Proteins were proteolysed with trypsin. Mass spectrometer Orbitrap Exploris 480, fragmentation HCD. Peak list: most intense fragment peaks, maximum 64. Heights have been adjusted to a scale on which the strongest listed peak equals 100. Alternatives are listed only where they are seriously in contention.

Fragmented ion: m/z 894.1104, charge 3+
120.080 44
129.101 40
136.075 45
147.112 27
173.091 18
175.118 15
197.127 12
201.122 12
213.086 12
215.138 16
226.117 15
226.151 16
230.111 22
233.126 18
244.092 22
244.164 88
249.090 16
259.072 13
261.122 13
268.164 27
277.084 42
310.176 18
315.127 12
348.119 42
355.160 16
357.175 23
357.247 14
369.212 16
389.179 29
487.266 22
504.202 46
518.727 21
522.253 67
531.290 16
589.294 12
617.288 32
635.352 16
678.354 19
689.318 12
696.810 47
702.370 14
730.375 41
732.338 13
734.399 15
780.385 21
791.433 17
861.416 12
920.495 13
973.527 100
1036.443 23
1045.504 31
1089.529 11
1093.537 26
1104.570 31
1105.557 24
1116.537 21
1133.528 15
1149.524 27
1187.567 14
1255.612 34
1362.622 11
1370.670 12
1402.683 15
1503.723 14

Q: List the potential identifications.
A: {"M[+15.9949]EAAGADRFAIQDALMPYQDLLPK": 0.99}

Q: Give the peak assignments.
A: 973.527 [y8] | 244.164 [y2] | 696.810 [b13²⁺] | 504.202 [int. PYQD] | 136.075 [imm(Y)] | 120.080 [imm(F)] | 277.084 [b2] | 348.119 [b3] | 730.375 [int. PYQDLL] | 129.101 [y1-H2O] | 617.288 [int. PYQDL] | 1104.570 [y9] | 389.179 [int. PYQ] | 1149.524 [b11] | 147.112 [y1] | 1036.443 [b10] | 357.175 [int. IQD] | 244.092 [int. QD] | 487.266 [y8²⁺] | 518.727 [b10²⁺] | 233.126 [int. PY-CO] | 249.090 [a2] | 355.160 [b4-CH4SO] | 226.151 [y2-H2O] | 702.370 [y12²⁺] | 357.247 [y3] | 259.072 [b2-H2O] | 261.122 [int. PY] | 315.127 [int. QDA] | 213.086 [b2-CH4SO]

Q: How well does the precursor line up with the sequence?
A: The m/z calculates to 894.1085, so the error is +2.1 ppm.

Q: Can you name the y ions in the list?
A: y1, y2, y3, y8, y9 and y12.

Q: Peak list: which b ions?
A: b2, b3, b10, b11 and b13.